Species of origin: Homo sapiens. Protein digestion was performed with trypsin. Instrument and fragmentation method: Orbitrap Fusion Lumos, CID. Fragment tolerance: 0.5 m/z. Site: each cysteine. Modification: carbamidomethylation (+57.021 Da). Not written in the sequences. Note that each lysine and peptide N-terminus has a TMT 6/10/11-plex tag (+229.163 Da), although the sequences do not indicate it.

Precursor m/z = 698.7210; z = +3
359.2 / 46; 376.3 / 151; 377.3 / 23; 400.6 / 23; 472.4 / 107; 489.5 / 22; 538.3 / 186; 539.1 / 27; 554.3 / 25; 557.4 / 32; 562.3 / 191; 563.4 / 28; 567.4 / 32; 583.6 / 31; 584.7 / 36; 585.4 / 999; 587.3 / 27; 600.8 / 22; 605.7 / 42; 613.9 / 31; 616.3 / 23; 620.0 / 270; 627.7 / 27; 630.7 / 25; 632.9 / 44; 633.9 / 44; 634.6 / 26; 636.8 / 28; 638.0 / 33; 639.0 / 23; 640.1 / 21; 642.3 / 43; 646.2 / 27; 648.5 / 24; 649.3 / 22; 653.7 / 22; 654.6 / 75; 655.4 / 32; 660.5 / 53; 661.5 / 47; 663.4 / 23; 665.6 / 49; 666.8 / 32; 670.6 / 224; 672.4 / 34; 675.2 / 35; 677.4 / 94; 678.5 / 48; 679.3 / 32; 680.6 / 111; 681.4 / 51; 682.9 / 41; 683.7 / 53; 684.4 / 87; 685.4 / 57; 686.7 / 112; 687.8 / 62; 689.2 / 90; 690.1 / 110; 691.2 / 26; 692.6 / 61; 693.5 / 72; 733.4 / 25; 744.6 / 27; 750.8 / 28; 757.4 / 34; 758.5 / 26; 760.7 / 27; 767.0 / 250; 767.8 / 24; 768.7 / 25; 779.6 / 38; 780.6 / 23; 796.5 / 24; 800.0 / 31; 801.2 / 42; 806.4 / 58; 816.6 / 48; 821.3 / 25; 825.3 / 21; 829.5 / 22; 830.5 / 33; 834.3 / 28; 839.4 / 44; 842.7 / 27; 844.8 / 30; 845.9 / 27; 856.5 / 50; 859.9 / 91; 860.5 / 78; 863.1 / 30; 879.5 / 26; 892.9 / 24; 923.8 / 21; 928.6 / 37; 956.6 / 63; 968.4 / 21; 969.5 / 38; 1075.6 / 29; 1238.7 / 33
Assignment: SLASIVQFYYMWK
Chance of being right: 90%
Chemical formula: C96[13C]8H154N18[15N]2O23S; Theoretical neutral mass: 2093.1426 Da; Explained intensity: 23%; Bonds covered: 6 of 12; Taxon: Homo sapiens; Order not fixed by the main ion series: S1-Q7
Marked peaks:
376.3,y1
377.3,y1 13C
538.3,b8^2
562.3,y2
563.4,y2 13C
620.0,b9^2
693.5,y3
767.0,b11^2
856.5,y4
859.9,b12^2
928.6,b7
1075.6,b8
1238.7,b9